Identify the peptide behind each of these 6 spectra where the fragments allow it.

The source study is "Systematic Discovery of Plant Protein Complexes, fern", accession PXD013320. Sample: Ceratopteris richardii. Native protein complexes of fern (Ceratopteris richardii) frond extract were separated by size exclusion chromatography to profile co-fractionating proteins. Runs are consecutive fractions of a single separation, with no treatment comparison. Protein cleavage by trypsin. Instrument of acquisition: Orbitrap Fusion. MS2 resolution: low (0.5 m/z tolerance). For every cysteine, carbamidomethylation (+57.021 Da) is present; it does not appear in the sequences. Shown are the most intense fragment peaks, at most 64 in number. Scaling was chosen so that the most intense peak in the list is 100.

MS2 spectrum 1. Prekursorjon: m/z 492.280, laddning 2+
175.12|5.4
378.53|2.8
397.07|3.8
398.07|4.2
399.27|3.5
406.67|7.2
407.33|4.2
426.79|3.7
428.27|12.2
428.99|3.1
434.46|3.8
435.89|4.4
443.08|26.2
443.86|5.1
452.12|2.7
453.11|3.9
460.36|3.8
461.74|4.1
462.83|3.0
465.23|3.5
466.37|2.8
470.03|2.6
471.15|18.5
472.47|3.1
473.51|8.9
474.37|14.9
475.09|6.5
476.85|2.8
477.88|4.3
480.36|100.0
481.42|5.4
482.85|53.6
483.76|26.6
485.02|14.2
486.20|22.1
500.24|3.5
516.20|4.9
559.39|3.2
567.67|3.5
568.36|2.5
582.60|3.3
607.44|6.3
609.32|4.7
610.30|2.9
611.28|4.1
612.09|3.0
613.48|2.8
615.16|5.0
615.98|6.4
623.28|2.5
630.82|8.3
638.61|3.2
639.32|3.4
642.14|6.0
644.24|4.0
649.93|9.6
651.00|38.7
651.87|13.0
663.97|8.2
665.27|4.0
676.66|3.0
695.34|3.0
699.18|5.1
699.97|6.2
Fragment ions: none made
Proposed sequence: no confident match

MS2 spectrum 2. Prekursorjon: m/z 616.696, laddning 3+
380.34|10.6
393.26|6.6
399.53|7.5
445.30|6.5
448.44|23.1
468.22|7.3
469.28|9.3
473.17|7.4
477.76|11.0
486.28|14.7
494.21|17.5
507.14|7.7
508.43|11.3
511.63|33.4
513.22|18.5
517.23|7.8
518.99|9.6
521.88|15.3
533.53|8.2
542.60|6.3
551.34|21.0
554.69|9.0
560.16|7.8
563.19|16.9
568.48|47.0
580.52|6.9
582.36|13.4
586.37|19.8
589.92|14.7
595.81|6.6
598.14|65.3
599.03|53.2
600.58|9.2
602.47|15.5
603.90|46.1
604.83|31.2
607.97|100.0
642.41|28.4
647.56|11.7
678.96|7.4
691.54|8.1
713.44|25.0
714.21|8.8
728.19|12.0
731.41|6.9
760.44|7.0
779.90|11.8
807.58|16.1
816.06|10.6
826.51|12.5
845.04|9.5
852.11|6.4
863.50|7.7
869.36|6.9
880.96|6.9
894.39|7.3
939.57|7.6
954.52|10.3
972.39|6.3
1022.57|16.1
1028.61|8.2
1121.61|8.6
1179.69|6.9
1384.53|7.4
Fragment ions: {"642.41": "y6", "713.44": "y7", "826.51": "y8", "954.52": "y9", "477.76": "y9(2+)", "894.39": "b8", "1022.57": "b9", "511.63": "b9(2+)", "568.48": "b10(2+)", "603.90": "b11(2+)", "816.06": "b15(2+)", "551.34": "b5-NH3"}
Proposed sequence: VQRPSLNVQLAPDLVAK
Chance of being right: 85%
Other candidates: something else, 15%
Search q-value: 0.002

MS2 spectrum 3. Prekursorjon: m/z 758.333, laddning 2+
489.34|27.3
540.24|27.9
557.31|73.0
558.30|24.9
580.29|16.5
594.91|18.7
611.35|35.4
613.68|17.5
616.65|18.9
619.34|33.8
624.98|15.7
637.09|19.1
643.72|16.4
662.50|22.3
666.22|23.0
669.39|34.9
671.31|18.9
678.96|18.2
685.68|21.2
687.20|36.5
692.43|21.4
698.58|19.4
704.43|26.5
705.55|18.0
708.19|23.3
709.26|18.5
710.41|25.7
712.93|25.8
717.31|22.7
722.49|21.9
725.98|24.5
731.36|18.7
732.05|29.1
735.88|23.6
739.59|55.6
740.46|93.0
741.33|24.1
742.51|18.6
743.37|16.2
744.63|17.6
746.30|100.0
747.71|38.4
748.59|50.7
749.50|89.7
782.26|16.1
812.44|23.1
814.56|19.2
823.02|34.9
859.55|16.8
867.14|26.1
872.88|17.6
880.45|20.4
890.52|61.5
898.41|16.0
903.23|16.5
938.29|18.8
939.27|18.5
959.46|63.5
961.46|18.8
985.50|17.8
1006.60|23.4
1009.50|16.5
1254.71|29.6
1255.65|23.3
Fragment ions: {"557.31": "y5", "704.43": "y6", "890.52": "y7", "961.46": "y8", "619.34": "y10(2+)", "812.44": "b6", "959.46": "b7", "749.50": "precursor-H2O(2+)", "558.30": "y5 isotope"}
Proposed sequence: YDFEAWM[Oxidation]PGLDR
Chance of being right: 70%
Other candidates: something else, 30%

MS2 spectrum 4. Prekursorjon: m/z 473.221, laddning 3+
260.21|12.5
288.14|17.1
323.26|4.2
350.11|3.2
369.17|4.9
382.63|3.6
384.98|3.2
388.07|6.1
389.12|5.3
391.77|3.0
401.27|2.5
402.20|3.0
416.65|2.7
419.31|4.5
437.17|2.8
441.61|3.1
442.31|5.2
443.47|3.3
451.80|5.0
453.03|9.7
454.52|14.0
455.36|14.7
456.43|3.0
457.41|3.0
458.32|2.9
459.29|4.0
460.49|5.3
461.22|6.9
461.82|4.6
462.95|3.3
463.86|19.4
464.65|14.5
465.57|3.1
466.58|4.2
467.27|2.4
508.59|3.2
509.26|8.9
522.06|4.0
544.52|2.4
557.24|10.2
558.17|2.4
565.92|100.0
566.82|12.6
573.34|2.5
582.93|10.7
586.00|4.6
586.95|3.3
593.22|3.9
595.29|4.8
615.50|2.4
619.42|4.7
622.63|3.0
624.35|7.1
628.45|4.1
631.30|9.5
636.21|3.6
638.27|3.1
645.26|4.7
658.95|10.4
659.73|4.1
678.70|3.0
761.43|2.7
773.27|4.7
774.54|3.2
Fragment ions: {"369.17": "y3", "645.26": "y5", "565.92": "y9(2+)", "658.95": "y10(2+)", "288.14": "b2", "402.20": "b3", "773.27": "b6", "260.21": "a2", "557.24": "y9-NH3(2+) or y9-H2O(2+)"}
Proposed sequence: TWNLEEFEGHR
Chance of being right: 95%
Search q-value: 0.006

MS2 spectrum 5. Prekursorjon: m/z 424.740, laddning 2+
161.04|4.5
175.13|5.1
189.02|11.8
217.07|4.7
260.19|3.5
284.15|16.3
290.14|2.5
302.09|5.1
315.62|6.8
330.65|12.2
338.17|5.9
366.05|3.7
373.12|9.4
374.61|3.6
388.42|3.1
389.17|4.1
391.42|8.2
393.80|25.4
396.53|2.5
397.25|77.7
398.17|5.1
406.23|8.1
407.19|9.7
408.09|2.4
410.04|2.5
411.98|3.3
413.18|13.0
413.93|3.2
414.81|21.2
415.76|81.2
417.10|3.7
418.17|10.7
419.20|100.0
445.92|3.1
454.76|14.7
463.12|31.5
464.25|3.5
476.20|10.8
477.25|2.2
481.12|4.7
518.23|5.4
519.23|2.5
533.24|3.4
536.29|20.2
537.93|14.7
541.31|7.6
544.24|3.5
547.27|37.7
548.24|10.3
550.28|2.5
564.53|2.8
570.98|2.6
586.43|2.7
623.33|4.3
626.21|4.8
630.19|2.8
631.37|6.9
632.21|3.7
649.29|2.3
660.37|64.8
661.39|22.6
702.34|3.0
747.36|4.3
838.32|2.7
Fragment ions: {"260.19": "y2", "389.17": "y3", "476.20": "y4", "547.27": "y5", "660.37": "y6", "330.65": "y6(2+)", "747.36": "y7", "189.02": "b2", "302.09": "b3", "373.12": "b4", "702.34": "b7", "284.15": "b3-H2O", "161.04": "a2", "415.76": "precursor-H2O(2+)", "477.25": "y4 isotope", "548.24": "y5 isotope", "661.39": "y6 isotope"}
Proposed sequence: TSIASELK
Chance of being right: 98%
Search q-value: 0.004

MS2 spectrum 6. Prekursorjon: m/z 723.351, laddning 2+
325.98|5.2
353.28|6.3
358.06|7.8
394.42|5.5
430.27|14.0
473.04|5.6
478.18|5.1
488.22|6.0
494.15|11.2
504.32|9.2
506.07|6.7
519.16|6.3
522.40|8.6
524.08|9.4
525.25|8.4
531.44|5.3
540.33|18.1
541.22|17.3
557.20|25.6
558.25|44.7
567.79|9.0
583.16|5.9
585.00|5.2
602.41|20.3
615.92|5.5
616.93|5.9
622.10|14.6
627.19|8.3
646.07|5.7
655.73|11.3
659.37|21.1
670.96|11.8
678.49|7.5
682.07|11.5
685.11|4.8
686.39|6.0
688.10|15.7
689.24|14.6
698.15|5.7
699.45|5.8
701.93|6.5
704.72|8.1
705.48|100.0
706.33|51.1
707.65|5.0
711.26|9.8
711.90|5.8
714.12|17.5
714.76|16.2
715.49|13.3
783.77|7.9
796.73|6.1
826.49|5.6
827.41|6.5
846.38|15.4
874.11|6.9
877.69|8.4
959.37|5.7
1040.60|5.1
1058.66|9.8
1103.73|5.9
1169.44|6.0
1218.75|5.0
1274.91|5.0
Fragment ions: none made
Proposed sequence: not identified